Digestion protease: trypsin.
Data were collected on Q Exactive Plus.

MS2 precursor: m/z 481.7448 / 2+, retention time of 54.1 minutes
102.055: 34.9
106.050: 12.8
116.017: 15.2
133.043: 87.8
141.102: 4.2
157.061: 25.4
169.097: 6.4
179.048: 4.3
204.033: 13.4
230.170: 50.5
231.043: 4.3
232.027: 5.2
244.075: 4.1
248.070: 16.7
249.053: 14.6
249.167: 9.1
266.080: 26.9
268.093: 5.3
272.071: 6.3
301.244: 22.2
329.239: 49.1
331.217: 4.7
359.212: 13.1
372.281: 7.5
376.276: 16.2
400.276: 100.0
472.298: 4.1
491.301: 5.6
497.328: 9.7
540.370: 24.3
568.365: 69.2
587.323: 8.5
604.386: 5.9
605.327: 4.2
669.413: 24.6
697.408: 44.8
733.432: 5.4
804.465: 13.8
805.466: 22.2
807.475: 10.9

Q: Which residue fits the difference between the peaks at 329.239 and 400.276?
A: Between the peaks lies a gap of 71.037, matching alanine (A), for which the residue mass is 71.037.

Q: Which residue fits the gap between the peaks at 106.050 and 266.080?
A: The spacing of 160.030 matches cysteine (C) with carbamidomethylation, whose residue mass is 160.031.

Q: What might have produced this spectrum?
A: [TMT6plex]-VAPAEC[Carbamidomethyl]S
Match probability: 99%

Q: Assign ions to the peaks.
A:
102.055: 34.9 imm E
106.050: 12.8 y1
116.017: 15.2 ?
133.043: 87.8 imm C(cam)
141.102: 4.2 AP-CO internal
157.061: 25.4 ?
169.097: 6.4 AP internal
179.048: 4.3 ?
204.033: 13.4 ?
230.170: 50.5 cleaved tag
231.043: 4.3 ?
232.027: 5.2 ?
244.075: 4.1 ?
248.070: 16.7 y2-H2O
249.053: 14.6 ?
249.167: 9.1 ?
266.080: 26.9 y2
268.093: 5.3 ?
272.071: 6.3 ?
301.244: 22.2 a1
329.239: 49.1 b1
331.217: 4.7 ?
359.212: 13.1 ?
372.281: 7.5 a2
376.276: 16.2 ?
400.276: 100.0 b2
472.298: 4.1 ?
491.301: 5.6 ?
497.328: 9.7 b3
540.370: 24.3 a4
568.365: 69.2 b4
587.323: 8.5 ?
604.386: 5.9 ?
605.327: 4.2 ?
669.413: 24.6 a5
697.408: 44.8 b5
733.432: 5.4 ?
804.465: 13.8 ?
805.466: 22.2 ?
807.475: 10.9 ?

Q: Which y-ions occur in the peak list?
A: y1 and y2.